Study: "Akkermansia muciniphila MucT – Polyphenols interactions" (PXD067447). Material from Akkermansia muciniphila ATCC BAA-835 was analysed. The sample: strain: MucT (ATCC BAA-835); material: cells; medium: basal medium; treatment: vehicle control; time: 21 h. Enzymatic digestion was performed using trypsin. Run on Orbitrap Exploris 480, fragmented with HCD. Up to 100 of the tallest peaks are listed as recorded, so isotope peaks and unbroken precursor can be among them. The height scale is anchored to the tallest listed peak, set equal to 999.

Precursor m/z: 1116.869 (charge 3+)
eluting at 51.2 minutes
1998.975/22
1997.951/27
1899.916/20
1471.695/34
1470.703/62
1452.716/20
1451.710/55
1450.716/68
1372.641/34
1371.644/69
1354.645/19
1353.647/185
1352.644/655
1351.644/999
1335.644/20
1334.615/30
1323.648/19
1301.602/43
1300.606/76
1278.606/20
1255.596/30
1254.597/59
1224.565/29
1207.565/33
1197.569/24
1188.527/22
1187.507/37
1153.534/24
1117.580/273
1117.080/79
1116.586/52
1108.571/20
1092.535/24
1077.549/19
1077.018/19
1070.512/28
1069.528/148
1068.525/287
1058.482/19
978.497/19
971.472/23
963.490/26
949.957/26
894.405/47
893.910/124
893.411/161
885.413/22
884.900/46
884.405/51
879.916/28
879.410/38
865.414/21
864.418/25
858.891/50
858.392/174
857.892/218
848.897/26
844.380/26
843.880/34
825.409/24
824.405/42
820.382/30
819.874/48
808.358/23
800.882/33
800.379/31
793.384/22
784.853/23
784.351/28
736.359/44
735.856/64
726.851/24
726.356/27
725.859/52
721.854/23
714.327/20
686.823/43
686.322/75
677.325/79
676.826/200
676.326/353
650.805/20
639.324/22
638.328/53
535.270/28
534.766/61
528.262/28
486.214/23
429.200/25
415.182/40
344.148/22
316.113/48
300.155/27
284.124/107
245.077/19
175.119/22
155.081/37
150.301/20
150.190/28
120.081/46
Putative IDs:
  FCGSLGDQIHEIAVEDALVPGEPFWSNYVR [high]
Modifications: none; Formula: C152H222N38O46S; Share of listed intensity explained: 81%; Cleavages seen: 17 of 29; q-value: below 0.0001; Protein match: Galactokinase (Amuc_0969, B2UQR6); Position in protein: 72-101; Measured neutral mass: 3347.585 Da
Marked peaks:
1351.64 y11
1352.64 y11 isotope
676.33 y11(2+)
1068.53 y8
857.89 b16(2+)
676.83 y11(2+) isotope
1353.65 y11 2nd isotope
858.39 b16(2+) isotope
893.41 b17(2+)
1069.53 y8 isotope
893.91 b17(2+) isotope
284.12 int. PGE
677.33 y11(2+) 2nd isotope
1300.61 b12
686.32 b13(2+)
1371.64 b13
1450.72 y12
735.86 b14(2+)
1470.70 b14
534.77 y8(2+)
1254.60 y10
1451.71 y12 isotope
638.33 y5
725.86 y12(2+)
884.41 b17-H2O(2+)
858.89 b16(2+) 2nd isotope
316.11 int. EDA
894.41 b17(2+) 2nd isotope
884.90 b17-H2O(2+) isotope
120.08 Imm-F
736.36 b14(2+) isotope
686.82 b13(2+) isotope
1301.60 b12 isotope
824.41 y6
415.18 int. AVED
155.08 int. PG
1187.51 b11
1372.64 b13 isotope
1471.70 b14 isotope
800.88 b15(2+) isotope
800.38 b15(2+)
1255.60 y10 isotope
1334.62 y11-NH3
535.27 y8(2+) isotope
1997.95 b19
300.16 int. AVE
726.36 y12(2+) isotope
949.96 b18(2+)
848.90 b16-H2O(2+)
429.20 int. EDAL
1197.57 y9
825.41 y6 isotope
971.47 y7
175.12 y1
344.15 int. VED
650.81 b12(2+)
714.33 int. PGEPFW
1452.72 y12 2nd isotope
1354.65 y11 3rd isotope
245.08 int. ED
1058.48 b10